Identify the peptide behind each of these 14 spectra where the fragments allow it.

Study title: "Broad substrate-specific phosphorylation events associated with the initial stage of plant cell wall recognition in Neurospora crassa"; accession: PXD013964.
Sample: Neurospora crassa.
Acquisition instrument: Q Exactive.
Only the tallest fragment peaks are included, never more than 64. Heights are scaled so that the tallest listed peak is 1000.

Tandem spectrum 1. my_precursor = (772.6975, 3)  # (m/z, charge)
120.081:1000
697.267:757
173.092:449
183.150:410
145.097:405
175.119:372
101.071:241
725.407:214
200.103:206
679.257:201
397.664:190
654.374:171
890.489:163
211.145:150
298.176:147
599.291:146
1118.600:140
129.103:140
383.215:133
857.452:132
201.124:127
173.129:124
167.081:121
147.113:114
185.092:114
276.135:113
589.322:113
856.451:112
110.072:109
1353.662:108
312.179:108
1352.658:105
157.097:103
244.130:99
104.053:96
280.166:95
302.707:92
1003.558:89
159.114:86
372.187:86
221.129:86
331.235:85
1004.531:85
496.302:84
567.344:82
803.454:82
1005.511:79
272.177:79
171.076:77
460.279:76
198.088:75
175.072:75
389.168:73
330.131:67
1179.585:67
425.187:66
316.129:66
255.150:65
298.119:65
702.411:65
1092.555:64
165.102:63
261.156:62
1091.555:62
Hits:
1. RTS[+79.9663]ASNPMSSVDLSTIEEALK - weak
2. RTSAS[+79.9663]NPMSSVDLSTIEEALK - very weak
3. RT[+79.9663]SASNPMSSVDLSTIEEALK - very weak
The peaks do not settle the modification site.
Observed mass: 2315.071 Da
Peaks accounted for for the leading candidate: 147.113 y1; 331.235 y3; 460.279 y4; 589.322 y5; 702.411 y6; 803.454 y7; 890.489 y8; 1003.558 y9; 1118.600 y10; 697.267 b6; 397.664 b7++; 129.103 y1-H2O; 599.291 b6-H3PO4; 679.257 b6-H2O; 298.119 int(PMS-H2O); 316.129 int(PMS); 330.131 int(EEA); 389.168 int(SSVD); 104.053 imm M

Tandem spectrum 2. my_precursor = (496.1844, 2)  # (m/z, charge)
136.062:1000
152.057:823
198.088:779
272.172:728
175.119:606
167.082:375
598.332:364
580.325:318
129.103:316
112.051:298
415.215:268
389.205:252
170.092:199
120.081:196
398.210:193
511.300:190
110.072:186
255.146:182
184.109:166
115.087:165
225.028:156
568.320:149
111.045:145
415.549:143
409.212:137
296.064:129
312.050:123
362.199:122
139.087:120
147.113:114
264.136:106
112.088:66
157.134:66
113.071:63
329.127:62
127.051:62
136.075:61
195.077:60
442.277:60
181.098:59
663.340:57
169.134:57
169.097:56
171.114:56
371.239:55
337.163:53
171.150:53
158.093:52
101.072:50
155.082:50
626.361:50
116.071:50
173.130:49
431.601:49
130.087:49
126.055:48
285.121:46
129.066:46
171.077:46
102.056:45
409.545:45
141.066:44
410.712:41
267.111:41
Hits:
1. S[+79.9663]GASS[+79.9663]AVPR - strong
Calculated mass: 990.3573 Da
Cleavages seen: 6 of 8
Observed mass: 990.354 Da
Peaks accounted for: 175.119 y1; 272.172 y2; 371.239 y3; 442.277 y4; 225.028 b2; 296.064 b3; 158.093 y1-NH3; 255.146 y2-NH3; 511.300 y5-H3PO4; 598.332 y6-H3PO4; 127.051 b2-H3PO4; 198.088 b3-H3PO4; 285.121 b4-H3PO4; 112.088 imm R-NH3

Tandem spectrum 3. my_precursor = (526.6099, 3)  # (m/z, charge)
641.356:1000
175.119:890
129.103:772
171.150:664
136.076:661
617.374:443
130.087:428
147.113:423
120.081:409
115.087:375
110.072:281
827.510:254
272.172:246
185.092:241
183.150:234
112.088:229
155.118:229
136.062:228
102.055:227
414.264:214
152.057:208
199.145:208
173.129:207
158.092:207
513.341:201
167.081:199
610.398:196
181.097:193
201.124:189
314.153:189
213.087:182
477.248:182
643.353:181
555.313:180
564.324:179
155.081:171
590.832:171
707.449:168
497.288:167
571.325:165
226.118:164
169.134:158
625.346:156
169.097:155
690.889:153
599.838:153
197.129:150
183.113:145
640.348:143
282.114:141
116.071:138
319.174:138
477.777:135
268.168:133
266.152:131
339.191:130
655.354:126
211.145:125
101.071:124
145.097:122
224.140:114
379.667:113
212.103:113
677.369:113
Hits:
1. VVTAS[+79.9663]IQRPNLSGR - weak
2. VVT[+79.9663]ASIQRPNLSGR - weak
The peaks do not settle the modification site.
Observed mass: 1576.808 Da
Peaks accounted for for the leading candidate: 175.119 y1; 319.174 y3; 643.353 y6; 199.145 b2; 158.092 y1-NH3; 625.346 y6-H2O; 555.313 y10-H3PO4++; 590.832 y11-H3PO4++; 641.356 y12-H3PO4++; 690.889 y13-H3PO4++; 171.150 a2; 101.071 imm Q; 112.088 imm R-NH3

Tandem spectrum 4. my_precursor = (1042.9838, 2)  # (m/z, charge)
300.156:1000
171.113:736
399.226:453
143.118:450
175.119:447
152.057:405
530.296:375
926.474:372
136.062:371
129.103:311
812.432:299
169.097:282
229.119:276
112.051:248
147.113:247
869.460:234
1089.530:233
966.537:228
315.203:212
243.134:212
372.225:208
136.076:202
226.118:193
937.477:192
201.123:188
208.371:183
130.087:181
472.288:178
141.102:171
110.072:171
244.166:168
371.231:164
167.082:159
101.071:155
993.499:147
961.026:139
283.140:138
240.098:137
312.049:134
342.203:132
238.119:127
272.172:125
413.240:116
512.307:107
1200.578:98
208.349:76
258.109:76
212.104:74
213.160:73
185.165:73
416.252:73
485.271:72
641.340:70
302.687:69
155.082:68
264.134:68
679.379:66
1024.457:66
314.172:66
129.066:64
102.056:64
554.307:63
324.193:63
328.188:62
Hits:
1. AVEVLEEQYGGPGQGTGS[+79.9663]VK - strong
Calculated mass: 2083.9463 Da
Cleavages seen: 7 of 19
Observed mass: 2083.953 Da
Peaks accounted for: 147.113 y1; 1024.457 y11; 171.113 b2; 300.156 b3; 399.226 b4; 512.307 b5; 641.340 b6; 129.103 y1-H2O; 130.087 y1-NH3; 315.203 y3-H3PO4; 372.225 y4-H3PO4; 530.296 y6-H3PO4; 812.432 y9-H3PO4; 869.460 y10-H3PO4; 926.474 y11-H3PO4; 1089.530 y12-H3PO4; 143.118 a2; 371.231 a4; 155.082 int(GP); 185.165 int(VL-CO); 201.123 int(VE-CO); 212.104 int(GGP); 213.160 int(VL); 229.119 int(VE); 240.098 int(EQ-H2O); 243.134 int(LE); 258.109 int(EQ); 283.140 int(PGQ); 324.193 int(EVL-H2O); 328.188 int(VEV); 342.203 int(EVL); 101.071 imm Q; 102.056 imm E; 136.076 imm Y

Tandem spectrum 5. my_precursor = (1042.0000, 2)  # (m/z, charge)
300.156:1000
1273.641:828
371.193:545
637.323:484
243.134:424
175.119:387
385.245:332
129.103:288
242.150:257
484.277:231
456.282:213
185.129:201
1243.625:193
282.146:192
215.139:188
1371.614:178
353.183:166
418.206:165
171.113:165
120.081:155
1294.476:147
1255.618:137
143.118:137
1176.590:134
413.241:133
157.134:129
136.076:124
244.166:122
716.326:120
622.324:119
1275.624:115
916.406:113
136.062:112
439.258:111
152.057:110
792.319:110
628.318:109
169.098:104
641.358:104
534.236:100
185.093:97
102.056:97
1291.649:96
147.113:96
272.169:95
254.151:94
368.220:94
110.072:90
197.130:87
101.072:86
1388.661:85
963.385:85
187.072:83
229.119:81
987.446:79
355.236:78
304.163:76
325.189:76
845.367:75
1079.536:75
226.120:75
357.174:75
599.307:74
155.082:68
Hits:
1. IEGIAIDPPSSSSSLLSSS[+79.9663]R - very weak
2. IEGIAIDPPSSSSSLLS[+79.9663]SSR - very weak
3. IEGIAIDPPSSSSSLLSS[+79.9663]SR - very weak
The peaks do not settle the modification site.
Observed mass: 2081.985 Da
Peaks accounted for for the leading candidate: 175.119 y1; 916.406 y8; 1371.614 y13; 243.134 b2; 300.156 b3; 413.241 b4; 484.277 b5; 418.206 y4-H3PO4; 1079.536 y11-H3PO4; 1176.590 y12-H3PO4; 1273.641 y13-H3PO4; 637.323 y13-H3PO4++; 1388.661 y14-H3PO4; 282.146 b3-H2O; 215.139 a2; 385.245 a4; 456.282 a5; 143.118 int(GI-CO); 157.134 int(IA-CO); 171.113 int(GI); 185.093 int(PS); 185.129 int(IA); 187.072 int(EG); 229.119 int(ID); 242.150 int(GIA); 355.236 int(GIAI); 371.193 int(EGIA); 102.056 imm E

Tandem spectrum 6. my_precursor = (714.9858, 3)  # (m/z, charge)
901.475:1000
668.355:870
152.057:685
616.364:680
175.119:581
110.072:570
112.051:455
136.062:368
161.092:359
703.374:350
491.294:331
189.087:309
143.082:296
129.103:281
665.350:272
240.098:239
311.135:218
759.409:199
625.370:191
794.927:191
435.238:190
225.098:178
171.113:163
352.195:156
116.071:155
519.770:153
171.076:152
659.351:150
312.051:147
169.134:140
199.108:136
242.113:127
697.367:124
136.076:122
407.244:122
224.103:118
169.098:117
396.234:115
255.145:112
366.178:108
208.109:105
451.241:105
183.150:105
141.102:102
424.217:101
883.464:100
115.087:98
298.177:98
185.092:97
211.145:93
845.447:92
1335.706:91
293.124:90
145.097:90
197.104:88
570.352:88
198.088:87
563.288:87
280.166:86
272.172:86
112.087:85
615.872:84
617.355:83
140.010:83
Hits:
1. TSS[+79.9663]TAS[+79.9663]IPLSHPTPDTSKR - weak
2. TS[+79.9663]STAS[+79.9663]IPLSHPTPDTSKR - very weak
3. T[+79.9663]SSTAS[+79.9663]IPLSHPTPDTSKR - very weak
4. TSST[+79.9663]AS[+79.9663]IPLSHPTPDTSKR - very weak
The peaks do not settle the modification site.
Observed mass: 2141.936 Da
Peaks accounted for for the leading candidate: 175.119 y1; 491.294 y4; 703.374 y6; 352.195 y6++; 901.475 y8; 451.241 y8++; 519.770 y9++; 563.288 y10++; 1335.706 y12; 668.355 y12++; 189.087 b2; 883.464 y8-H2O; 659.351 y12-H2O++; 759.409 y14-H3PO4++; 794.927 y15-H3PO4++; 845.447 y16-H3PO4++; 171.076 b2-H2O; 161.092 a2; 171.113 int(PT-CO); 183.150 int(IP-CO); 197.104 int(SH-CO); 199.108 int(PT); 211.145 int(IP); 225.098 int(SH); 280.166 int(PLS-H2O); 298.177 int(PLS); 435.238 int(PLSH); 110.072 imm H; 112.087 imm R-NH3

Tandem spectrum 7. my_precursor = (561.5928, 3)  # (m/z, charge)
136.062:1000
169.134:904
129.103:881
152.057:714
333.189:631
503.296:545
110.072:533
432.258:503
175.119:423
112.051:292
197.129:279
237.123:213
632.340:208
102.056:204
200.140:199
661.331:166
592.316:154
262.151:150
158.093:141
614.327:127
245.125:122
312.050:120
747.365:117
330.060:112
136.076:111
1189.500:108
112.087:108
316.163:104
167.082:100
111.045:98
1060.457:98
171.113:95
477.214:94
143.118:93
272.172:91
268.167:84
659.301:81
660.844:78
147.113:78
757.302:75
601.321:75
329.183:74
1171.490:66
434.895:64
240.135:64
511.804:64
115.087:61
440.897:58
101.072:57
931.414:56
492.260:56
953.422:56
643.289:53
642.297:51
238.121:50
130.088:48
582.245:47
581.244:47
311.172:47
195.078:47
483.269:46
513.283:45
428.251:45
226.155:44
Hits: no peptide assigned
Observed mass: 1681.757 Da

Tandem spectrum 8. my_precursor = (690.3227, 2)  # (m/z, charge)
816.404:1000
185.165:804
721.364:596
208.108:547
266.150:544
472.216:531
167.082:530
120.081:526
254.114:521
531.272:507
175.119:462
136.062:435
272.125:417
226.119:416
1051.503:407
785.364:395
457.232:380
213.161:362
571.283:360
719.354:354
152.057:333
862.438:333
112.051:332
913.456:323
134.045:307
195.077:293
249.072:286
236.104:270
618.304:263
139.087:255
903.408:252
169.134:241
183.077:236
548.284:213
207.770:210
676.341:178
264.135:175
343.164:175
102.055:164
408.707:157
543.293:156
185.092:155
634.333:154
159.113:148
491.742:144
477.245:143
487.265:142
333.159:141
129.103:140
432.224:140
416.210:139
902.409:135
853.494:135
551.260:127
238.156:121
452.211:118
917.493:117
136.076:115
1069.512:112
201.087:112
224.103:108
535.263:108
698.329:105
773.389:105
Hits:
1. VLSS[+79.9663]PPTSPGAMR - strong
Calculated mass: 1378.6316 Da
Cleavages seen: 7 of 12
Observed mass: 1378.631 Da
Peaks accounted for: 175.119 y1; 531.272 y5; 618.304 y6; 719.354 y7; 816.404 y8; 408.707 y8++; 913.456 y9; 457.232 y9++; 213.161 b2; 416.210 y4-H2O; 491.742 y10-H3PO4++; 1069.512 y11-H3PO4; 535.263 y11-H3PO4++; 185.165 a2; 226.119 int(PGA); 343.164 int(TSPG)

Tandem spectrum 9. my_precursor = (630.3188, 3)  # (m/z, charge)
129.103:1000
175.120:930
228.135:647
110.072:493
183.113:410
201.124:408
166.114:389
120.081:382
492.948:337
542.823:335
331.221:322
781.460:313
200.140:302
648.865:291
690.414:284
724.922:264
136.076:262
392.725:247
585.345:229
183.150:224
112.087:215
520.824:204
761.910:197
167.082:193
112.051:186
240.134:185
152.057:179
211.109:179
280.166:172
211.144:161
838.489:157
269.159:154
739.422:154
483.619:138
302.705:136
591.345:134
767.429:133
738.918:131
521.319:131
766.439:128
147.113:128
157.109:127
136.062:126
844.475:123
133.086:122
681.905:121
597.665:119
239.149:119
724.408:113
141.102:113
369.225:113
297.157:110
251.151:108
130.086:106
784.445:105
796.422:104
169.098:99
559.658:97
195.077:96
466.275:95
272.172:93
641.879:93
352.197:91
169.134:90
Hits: none found
Observed mass: 1887.935 Da

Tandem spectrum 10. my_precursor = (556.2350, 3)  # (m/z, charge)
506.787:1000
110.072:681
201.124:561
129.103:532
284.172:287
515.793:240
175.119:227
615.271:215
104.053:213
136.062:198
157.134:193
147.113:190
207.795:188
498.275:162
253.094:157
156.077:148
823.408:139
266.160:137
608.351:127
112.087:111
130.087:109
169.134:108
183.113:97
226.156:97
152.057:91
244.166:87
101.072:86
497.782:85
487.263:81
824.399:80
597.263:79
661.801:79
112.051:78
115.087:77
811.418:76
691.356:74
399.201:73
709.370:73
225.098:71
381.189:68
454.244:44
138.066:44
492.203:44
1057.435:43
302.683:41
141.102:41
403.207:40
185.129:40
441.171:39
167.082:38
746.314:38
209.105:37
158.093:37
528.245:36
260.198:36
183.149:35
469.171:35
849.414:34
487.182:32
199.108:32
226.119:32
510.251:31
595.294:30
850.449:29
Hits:
1. DLS[+79.9663]RPGTNMSEDHK - moderate
2. DLSRPGT[+79.9663]NMSEDHK - very weak
The peaks do not settle the modification site.
Observed mass: 1665.683 Da
Peaks accounted for for the leading candidate: 147.113 y1; 284.172 y2; 399.201 y3; 528.245 y4; 615.271 y5; 746.314 y6; 129.103 y1-H2O; 130.087 y1-NH3; 266.160 y2-H2O; 381.189 y3-H2O; 597.263 y5-H2O; 454.244 b4-H3PO4; 709.370 b7-H3PO4; 823.408 b8-H3PO4; 201.124 a2; 469.171 int(SEDH); 104.053 imm M; 110.072 imm H; 112.087 imm R-NH3; 824.399 b8-H3PO4 isotope

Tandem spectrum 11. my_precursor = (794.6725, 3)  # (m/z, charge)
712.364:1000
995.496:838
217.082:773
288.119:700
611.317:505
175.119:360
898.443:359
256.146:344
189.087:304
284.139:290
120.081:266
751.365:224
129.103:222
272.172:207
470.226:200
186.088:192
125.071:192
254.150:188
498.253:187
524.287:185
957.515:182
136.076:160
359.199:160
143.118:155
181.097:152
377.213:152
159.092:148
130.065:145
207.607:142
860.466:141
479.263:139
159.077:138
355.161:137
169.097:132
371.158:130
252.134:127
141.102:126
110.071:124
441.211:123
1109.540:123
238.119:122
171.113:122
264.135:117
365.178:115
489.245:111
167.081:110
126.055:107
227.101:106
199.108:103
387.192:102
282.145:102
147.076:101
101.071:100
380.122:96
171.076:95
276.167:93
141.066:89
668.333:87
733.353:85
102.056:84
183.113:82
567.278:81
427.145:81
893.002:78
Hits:
1. SEAVT[+79.9663]PTT[+79.9663]PASANPWTSFTTR - weak
2. SEAVT[+79.9663]PTTPAS[+79.9663]ANPWTSFTTR - very weak
3. SEAVTPTT[+79.9663]PAS[+79.9663]ANPWTSFTTR - very weak
The peaks do not settle the modification site.
Observed mass: 2380.996 Da
Peaks accounted for for the leading candidate: 175.119 y1; 276.167 y2; 377.213 y3; 524.287 y4; 611.317 y5; 712.364 y6; 898.443 y7; 995.496 y8; 498.253 y8++; 1109.540 y9; 217.082 b2; 288.119 b3; 387.192 b4; 359.199 y3-H2O; 441.211 y7-NH3++; 489.245 y8-H2O++; 470.226 b5-H3PO4; 567.278 b6-H3PO4; 189.087 a2; 141.066 int(AS-H2O); 141.102 int(PA-CO); 143.118 int(AV-CO); 159.077 int(AS); 169.097 int(PA); 171.113 int(AV); 181.097 int(PT-H2O); 186.088 int(AN); 199.108 int(PT); 256.146 int(PW-CO); 284.139 int(PW); 380.122 int(T[+79.9663]PT); 102.056 imm E; 120.081 imm F; 159.092 imm W

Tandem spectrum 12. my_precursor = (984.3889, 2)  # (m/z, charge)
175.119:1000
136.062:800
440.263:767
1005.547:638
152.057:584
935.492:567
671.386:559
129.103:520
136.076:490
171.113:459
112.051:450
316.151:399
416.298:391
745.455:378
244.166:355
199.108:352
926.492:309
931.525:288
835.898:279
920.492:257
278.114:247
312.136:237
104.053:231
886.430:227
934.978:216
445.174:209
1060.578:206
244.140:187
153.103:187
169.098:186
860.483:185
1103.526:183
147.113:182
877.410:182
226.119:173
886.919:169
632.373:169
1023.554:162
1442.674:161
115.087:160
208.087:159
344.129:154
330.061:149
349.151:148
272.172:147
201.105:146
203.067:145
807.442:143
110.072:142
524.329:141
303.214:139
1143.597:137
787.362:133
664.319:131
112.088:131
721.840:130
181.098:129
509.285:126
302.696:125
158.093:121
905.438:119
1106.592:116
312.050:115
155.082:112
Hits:
1. TPMDS[+79.9663]DT[+79.9663]EADLTDIKR - strong
Calculated mass: 1966.7632 Da
Cleavages seen: 9 of 15
Observed mass: 1966.763 Da
Peaks accounted for: 175.119 y1; 303.214 y2; 416.298 y3; 632.373 y5; 745.455 y6; 860.483 y7; 931.525 y8; 199.108 b2; 445.174 b4; 158.093 y1-NH3; 1143.597 y10-H3PO4; 181.098 b2-H2O; 312.136 b3-H2O; 171.113 a2; 344.129 int(PMD); 104.053 imm M; 112.088 imm R-NH3

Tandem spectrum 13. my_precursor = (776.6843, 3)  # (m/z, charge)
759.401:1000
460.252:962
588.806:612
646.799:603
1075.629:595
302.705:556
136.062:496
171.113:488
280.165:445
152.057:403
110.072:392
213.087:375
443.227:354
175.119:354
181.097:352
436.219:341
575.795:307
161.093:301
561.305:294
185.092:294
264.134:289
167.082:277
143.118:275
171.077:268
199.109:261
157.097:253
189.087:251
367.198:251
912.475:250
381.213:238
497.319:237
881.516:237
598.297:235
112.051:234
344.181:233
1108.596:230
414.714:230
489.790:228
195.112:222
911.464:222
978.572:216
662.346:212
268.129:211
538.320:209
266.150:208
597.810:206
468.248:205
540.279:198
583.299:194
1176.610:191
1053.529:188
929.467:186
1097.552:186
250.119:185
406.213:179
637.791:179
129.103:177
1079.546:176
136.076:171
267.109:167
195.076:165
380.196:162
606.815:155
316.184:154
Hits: no peptide assigned
Observed mass: 2327.031 Da

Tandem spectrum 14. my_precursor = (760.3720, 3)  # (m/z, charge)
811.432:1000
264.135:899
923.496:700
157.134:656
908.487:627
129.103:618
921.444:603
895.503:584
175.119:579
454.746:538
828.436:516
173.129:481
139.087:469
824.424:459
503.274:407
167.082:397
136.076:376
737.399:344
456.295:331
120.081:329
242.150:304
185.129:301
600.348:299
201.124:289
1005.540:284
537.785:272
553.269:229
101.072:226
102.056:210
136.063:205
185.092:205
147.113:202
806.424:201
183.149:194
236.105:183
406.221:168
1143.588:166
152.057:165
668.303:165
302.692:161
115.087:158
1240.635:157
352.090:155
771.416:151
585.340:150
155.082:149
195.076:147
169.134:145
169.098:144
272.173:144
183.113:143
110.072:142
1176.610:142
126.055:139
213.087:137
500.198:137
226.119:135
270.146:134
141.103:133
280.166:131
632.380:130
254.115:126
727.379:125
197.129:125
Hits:
1. APSRLPDSVPSS[+79.9663]PPPEEPLAR - moderate
2. APSRLPDSVPS[+79.9663]SPPPEEPLAR - very weak
The peaks do not settle the modification site.
Observed mass: 2278.094 Da
Peaks accounted for for the leading candidate: 175.119 y1; 456.295 y4; 585.340 y5; 811.432 y7; 406.221 y7++; 908.487 y8; 454.746 y8++; 1005.540 y9; 503.274 y9++; 169.098 b2; 737.399 b7; 824.424 b8; 923.496 b9; 537.785 y10-H3PO4++; 806.424 b8-H2O; 1176.610 b12-H3PO4; 141.103 a2; 895.503 a9; 352.090 int(PSS[+79.9663]); 102.056 imm E